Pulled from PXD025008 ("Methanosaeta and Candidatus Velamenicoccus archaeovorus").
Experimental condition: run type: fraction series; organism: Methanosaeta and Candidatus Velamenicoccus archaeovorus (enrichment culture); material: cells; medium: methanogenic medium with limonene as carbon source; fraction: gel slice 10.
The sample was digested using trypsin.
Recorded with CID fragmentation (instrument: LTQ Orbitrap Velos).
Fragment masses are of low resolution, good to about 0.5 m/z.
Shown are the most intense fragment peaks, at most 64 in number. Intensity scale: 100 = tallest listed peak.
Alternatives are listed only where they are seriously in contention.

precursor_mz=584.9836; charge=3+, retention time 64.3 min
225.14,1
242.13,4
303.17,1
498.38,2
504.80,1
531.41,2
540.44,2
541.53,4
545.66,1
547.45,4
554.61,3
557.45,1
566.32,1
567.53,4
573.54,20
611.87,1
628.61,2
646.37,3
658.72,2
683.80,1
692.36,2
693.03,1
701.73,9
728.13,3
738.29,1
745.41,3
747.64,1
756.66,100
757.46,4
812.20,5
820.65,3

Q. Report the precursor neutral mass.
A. Subtract 1.00728 from the m/z and multiply the result by 3: 1751.929 Da.

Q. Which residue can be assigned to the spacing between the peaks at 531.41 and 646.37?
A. The two peaks differ by 114.96; this matches aspartate (D), residue mass 115.03.

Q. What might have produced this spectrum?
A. LQGAQFLHLVDLDGAR, firm

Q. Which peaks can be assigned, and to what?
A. {"b2": 242.13, "y5": 531.41, "y15(3+)": 547.45, "y6": 646.37, "y12(2+)": 692.36, "y13(2+)": 728.13, "y7": 745.41, "y14(2+)": 756.66, "y15(2+)": 820.65}

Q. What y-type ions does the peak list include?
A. y5, y6, y7, y12, y13, y14 and y15.

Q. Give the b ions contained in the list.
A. b2.

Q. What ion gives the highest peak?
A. The peak at m/z 756.66 is y14(2+): the last 14 residues (GAQFLHLVDLDGAR), charge 2+.

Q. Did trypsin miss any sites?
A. No.